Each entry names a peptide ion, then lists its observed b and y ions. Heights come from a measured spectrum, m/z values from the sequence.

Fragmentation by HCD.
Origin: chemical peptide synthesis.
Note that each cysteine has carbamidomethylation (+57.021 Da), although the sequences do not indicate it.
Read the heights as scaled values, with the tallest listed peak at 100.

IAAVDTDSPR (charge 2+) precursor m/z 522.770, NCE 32
<pre>
m/z 175.119: 3 [y1]
m/z 185.128: 81 [b2]
m/z 256.166: 48 [b3]
m/z 272.172: 4 [y2]
m/z 355.234: 3 [b4]
m/z 359.204: 26 [y3]
m/z 395.190: 2 [y7++]
m/z 430.709: 1 [y8++]
m/z 470.261: 2 [b5]
m/z 474.231: 7 [y4]
m/z 575.278: 35 [y5]
m/z 690.305: 94 [y6]
m/z 789.374: 47 [y7]
m/z 860.411: 100 [y8]
m/z 931.448: 48 [y9]
</pre>

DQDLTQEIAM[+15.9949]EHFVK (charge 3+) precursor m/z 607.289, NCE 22
<pre>
m/z 147.113: 5 [y1]
m/z 244.093: 32 [b2]
m/z 359.120: 15 [b3]
m/z 439.215: 3 [y7++]
m/z 472.204: 5 [b4]
m/z 560.279: 3 [y9++]
m/z 624.308: 9 [y10++]
m/z 674.832: 39 [y11++]
m/z 731.374: 24 [y12++]
m/z 788.887: 100 [y13++]
m/z 806.387: 3 [y6]
m/z 877.424: 3 [y7]
</pre>

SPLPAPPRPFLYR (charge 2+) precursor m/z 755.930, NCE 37
<pre>
m/z 175.119: 100 [y1]
m/z 185.092: 100 [b2]
m/z 298.176: 38 [b3]
m/z 338.182: 10 [y2]
m/z 395.229: 19 [b4]
m/z 466.266: 24 [b5]
m/z 523.301: 48 [y8++]
m/z 607.346: 100 [y10++]
m/z 663.888: 10 [y11++]
m/z 695.388: 43 [y5]
m/z 712.414: 24 [y12++]
m/z 816.473: 5 [b8]
m/z 948.541: 5 [y7]
m/z 1045.594: 14 [y8]
m/z 1116.631: 5 [y9]
m/z 1173.678: 5 [b11]
m/z 1213.684: 33 [y10]
m/z 1336.741: 14 [b12]
</pre>

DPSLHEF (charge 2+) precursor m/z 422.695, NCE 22
<pre>
m/z 166.086: 100 [y1]
m/z 213.087: 31 [b2]
m/z 295.129: 4 [y2]
m/z 300.119: 7 [b3]
m/z 316.656: 3 [y5++]
m/z 340.156: 8 [b6++]
m/z 365.182: 71 [y6++]
m/z 413.203: 3 [b4]
m/z 432.188: 12 [y3]
m/z 545.272: 13 [y4]
m/z 550.262: 4 [b5]
m/z 632.304: 61 [y5]
m/z 679.305: 4 [b6]
m/z 729.357: 5 [y6]
</pre>